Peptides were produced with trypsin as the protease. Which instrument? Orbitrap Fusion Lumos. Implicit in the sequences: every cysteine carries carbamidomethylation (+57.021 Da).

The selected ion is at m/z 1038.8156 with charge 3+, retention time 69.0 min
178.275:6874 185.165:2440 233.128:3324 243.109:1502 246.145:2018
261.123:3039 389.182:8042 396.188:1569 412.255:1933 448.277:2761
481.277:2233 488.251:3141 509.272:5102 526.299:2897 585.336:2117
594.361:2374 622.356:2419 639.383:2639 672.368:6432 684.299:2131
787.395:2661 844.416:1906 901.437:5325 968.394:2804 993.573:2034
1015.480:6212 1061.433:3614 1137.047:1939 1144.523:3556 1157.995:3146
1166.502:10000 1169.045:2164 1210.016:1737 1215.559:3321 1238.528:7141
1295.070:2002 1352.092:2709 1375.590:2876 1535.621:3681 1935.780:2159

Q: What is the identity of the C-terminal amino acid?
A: Lysine, written K.

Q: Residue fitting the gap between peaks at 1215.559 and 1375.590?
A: The gap comes to 160.031. The residue that fits is cysteine (C) with carbamidomethylation, residue mass 160.031.

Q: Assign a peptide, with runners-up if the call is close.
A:
1. IGIQNLGSPLWGDDICCAENGGN[Deamidated]SHSLTK - firm

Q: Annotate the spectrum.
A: 1166.502 y21++, 1238.528 y23++, 672.368 y6, 1015.480 y10, 901.437 y9, 509.272 b5-NH3, 1535.621 y14, 1061.433 y19++, 1144.523 y11, 1215.559 y12, 1157.995 y21-NH3++, 526.299 b5, 1375.590 y13, 968.394 y18++, 448.277 y4, 1352.092 y25++, 787.395 y7, 639.383 b6, 622.356 b6-NH3, 1935.780 y18, 684.299 int. PLWGDD, 585.336 y5, 993.573 b10, 1295.070 y24++, 412.255 b4, 844.416 y8, 1210.016 y22++, 243.109 int. QN

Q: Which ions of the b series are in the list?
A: b4, b5, b6 and b10.

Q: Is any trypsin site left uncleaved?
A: No missed cleavages.

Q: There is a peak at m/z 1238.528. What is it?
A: m/z 1238.528 is labelled y23++, which refers to the last 23 residues (GSPLWGDDICCAENGGNSHSLTK), charge 2+.